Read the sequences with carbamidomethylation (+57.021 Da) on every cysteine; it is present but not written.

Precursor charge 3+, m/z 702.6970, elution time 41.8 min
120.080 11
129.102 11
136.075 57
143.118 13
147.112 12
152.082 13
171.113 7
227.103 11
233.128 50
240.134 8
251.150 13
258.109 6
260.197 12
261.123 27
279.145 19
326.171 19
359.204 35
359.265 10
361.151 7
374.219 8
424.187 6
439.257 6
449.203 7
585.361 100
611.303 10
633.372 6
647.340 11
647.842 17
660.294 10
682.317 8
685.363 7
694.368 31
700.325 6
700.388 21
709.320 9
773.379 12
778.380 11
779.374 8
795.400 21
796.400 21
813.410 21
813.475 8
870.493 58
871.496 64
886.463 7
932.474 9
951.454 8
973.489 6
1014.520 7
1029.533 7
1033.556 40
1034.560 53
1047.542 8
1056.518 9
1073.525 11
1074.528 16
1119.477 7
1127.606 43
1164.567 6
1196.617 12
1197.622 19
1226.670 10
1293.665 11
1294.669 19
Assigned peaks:
- y1, 147.11
- y2, 260.20
- y3, 359.27
- y5, 585.36
- y6, 700.39
- y7, 813.48
- y8, 870.49
- y9, 1033.56
- y10, 1196.62
- y11, 1293.67
- y11++, 647.34
- b6, 700.33
- b7, 813.41
- b9, 1073.53
- y1-H2O, 129.10
- b2-H2O, 240.13
- b6-H2O, 682.32
- b7-H2O, 795.40
- int(LDP), 326.17
- int(PYY), 424.19
- int(PEVL), 439.26
- int(YGLD), 449.20
- int(PYYGLD), 709.32
- Imm-Y, 136.08
- y11++ iso1, 647.84
- b7-H2O iso1, 796.40
- y8 iso1, 871.50
Interpretation: EKQEQGLPYYGLDPEVLK (confidence 0.99)
Formula: C96H148N22O31; Theoretical neutral mass: 2105.0681 Da; Precursor error: +0.5 ppm; Bonds covered: 11 of 17; Residues the ladder does not order: E1-G6, P14-E15

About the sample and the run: In terms of species, the sample is from Prevotella intermedia ATCC 25611 = DSM 20706. Protein digestion was performed with trypsin. MS2 spectra: HCD, acquired on Orbitrap Fusion Lumos.